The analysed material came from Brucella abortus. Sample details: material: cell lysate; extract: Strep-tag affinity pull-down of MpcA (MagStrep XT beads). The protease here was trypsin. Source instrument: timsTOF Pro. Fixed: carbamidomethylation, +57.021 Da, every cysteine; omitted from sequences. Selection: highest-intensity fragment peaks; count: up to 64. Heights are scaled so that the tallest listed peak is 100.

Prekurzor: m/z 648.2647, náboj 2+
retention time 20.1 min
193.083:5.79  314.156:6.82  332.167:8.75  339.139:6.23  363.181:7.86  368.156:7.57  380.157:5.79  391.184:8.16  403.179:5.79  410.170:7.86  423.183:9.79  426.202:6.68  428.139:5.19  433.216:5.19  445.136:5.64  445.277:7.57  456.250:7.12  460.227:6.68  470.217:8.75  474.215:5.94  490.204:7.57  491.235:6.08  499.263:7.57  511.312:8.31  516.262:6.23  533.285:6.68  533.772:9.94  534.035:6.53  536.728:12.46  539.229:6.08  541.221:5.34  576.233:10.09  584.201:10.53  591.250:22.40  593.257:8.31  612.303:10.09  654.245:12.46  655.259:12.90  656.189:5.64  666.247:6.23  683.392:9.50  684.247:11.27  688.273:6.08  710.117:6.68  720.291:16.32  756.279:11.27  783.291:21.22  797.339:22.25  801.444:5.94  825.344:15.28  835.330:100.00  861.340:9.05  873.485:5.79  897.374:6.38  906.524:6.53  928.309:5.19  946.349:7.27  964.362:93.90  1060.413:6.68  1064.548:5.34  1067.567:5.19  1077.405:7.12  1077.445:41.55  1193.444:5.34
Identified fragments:
591.250 → y5+
720.291 → y6+
835.330 → y7+
964.362 → y8+
1077.445 → y9+
539.229 → y9++
332.167 → b3+
576.233 → b5+
946.349 → y8-H2O+
1060.413 → y9-NH3+
314.156 → b3-H2O+
339.139 → internal SNH
Proposed sequence: SMIEDESNHAY
Probability correct: 99%
Modifications: none; Theoretical neutral mass: 1294.5136 Da; Bond coverage: 5 of 10; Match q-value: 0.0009; Precursor neutral mass: 1294.515 Da